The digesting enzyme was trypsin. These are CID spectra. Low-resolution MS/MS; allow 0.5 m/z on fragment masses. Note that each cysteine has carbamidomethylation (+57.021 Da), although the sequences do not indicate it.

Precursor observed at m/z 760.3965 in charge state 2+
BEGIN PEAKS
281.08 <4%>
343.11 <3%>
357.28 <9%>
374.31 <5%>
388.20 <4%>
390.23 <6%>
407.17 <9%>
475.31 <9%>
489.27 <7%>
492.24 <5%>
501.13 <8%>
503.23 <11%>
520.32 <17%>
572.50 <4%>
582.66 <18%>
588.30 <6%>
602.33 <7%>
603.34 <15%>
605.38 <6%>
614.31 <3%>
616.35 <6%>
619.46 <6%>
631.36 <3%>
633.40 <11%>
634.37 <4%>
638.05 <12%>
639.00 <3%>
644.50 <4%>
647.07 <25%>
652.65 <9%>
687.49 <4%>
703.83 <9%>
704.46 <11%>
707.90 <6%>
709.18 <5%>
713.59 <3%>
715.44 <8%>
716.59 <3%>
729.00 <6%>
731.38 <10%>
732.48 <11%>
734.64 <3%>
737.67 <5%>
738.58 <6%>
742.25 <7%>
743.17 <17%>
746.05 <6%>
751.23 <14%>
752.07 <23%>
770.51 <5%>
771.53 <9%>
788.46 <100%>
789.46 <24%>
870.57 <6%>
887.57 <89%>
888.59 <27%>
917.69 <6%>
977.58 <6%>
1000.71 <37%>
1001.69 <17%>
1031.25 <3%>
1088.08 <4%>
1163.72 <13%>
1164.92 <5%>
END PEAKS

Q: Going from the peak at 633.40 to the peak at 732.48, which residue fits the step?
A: That is a gap of 99.08, so it matches valine (V) (residue mass 99.07).

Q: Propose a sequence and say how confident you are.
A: LNEYIVGQNDAKR
Probability correct: 99%

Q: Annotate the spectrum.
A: 374.31 -> y3 | 489.27 -> y4 | 603.34 -> y5 | 731.38 -> y6 | 788.46 -> y7 | 887.57 -> y8 | 1000.71 -> y9 | 501.13 -> y9 2+ | 1163.72 -> y10 | 582.66 -> y10 2+ | 647.07 -> y11 2+ | 703.83 -> y12 2+ | 357.28 -> b3 | 520.32 -> b4 | 633.40 -> b5 | 732.48 -> b6 | 917.69 -> b8 | 770.51 -> y7-H2O | 870.57 -> y8-NH3 | 638.05 -> y11-H2O 2+ | 503.23 -> b4-NH3 | 616.35 -> b5-NH3 | 715.44 -> b6-NH3 | 605.38 -> a5 | 771.53 -> b7-H2O or y7-NH3 | 634.37 -> b5 isotope | 716.59 -> b6-NH3 isotope | 888.59 -> y8 isotope | 1001.69 -> y9 isotope | 1164.92 -> y10 isotope

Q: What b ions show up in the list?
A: b3, b4, b5, b6 and b8.

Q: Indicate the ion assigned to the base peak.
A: m/z 788.46, ion y7, the last 7 residues (GQNDAKR), charge 1+.

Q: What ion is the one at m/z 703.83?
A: The annotation at m/z 703.83 is y12 2+, which stands for the last 12 residues (NEYIVGQNDAKR), charge 2+.